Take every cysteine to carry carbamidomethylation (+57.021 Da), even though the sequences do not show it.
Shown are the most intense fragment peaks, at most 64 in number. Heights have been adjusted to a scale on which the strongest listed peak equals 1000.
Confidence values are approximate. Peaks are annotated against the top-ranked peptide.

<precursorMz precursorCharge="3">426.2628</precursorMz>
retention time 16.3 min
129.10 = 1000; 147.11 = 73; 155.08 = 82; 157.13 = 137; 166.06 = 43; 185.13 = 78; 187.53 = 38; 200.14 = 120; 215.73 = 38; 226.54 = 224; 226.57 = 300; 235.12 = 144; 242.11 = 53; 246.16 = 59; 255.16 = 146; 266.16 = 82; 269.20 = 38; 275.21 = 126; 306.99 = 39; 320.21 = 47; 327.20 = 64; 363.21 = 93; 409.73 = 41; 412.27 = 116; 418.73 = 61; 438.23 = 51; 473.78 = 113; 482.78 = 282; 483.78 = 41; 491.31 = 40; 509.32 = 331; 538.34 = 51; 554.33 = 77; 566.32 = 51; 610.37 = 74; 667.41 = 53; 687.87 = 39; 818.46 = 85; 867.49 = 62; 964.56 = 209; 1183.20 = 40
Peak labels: 129.10 (y1-H2O) | 147.11 (y1) | 157.13 (a2) | 185.13 (b2) | 242.11 (int(PGS)) | 255.16 (y4^2+) | 275.21 (y2) | 363.21 (int(PHK)) | 412.27 (y3) | 473.78 (y9-H2O^2+) | 482.78 (y9^2+) | 491.31 (y4-H2O) | 509.32 (y4) | 554.33 (b6) | 610.37 (y5) | 667.41 (b7) | 964.56 (y9)
Leading candidate: LAKPGSITPHKK
Reliability: very high, 99%
Molecular formula: C58H101N17O15 | Precursor mass error: +0.2 ppm | Backbone bonds with an ion: 8 of 11 | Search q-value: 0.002 | Organism: Fervidobacterium changbaicum

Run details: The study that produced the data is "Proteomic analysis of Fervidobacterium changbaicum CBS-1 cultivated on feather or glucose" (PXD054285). Sample source (organism): Fervidobacterium changbaicum. Comparative shotgun proteomics of the thermophilic bacterium Fervidobacterium changbaicum CBS-1 grown anaerobically on chicken feather or glucose as sole carbon source. Cellular proteome and exoproteome were analysed to find enzymes involved in feather keratin degradation. Recorded for this sample: strain: CBS-1; genome: CP026721. The digest was prepared with trypsin. The mass spectrometer was Orbitrap Exploris 480.